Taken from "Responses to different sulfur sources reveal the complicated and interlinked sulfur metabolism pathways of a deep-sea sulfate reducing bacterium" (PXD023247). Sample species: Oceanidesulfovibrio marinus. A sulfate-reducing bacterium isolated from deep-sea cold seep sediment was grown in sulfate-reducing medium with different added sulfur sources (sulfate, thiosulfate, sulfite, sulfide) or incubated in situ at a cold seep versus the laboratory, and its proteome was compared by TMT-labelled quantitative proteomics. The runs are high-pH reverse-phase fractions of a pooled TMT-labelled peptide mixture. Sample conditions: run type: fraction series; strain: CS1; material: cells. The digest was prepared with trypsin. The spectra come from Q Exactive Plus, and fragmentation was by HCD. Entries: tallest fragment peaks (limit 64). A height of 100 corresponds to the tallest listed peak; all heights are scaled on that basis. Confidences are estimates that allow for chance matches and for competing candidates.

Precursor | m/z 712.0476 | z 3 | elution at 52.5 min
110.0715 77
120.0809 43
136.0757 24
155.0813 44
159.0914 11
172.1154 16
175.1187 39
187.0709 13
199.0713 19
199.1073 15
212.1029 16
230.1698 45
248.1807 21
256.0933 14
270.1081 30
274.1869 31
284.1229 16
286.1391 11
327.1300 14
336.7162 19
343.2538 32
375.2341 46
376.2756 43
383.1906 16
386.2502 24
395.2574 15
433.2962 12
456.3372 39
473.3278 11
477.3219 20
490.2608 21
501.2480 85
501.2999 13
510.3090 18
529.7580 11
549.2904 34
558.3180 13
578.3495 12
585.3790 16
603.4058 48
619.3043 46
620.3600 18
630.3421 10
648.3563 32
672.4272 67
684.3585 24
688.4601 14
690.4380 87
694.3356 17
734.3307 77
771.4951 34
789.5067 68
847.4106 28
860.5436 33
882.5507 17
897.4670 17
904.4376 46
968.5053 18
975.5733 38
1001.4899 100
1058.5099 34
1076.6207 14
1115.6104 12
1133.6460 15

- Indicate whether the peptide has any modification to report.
  Yes. To be listed: a TMT 6/10/11-plex tag on the N-terminus.

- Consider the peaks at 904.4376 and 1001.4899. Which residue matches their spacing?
  Difference 97.0523, in line with proline (P) (residue mass 97.0528).

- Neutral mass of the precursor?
  2133.121 Da, i.e. (m/z − 1.00728) × 3.

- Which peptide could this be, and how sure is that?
  [+229.1629]-ILFSVADTGPGIDEDSLR
Posterior probability: 99%
Close rivals: none

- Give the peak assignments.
  y1 (175.1187); y3 (375.2341); y4 (490.2608); y5 (619.3043); y6 (734.3307); y7 (847.4106); y8 (904.4376); y9 (1001.4899); y9++ (501.2480); y10 (1058.5099); y10++ (529.7580); b1 (343.2538); b2 (456.3372); b3 (603.4058); b4 (690.4380); b5 (789.5067); b6 (860.5436); b7 (975.5733); b8 (1076.6207); b9 (1133.6460); b4-H2O (672.4272); b5-H2O (771.4951); internal GP (155.0813); internal AD (187.0709); internal GPG (212.1029); internal VAD (286.1391); internal PGID (383.1906); Imm-F (120.0809); tag ion (230.1698)

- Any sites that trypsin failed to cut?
  No site was missed.

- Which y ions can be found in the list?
  y1, y3, y4, y5, y6, y7, y8, y9 and y10.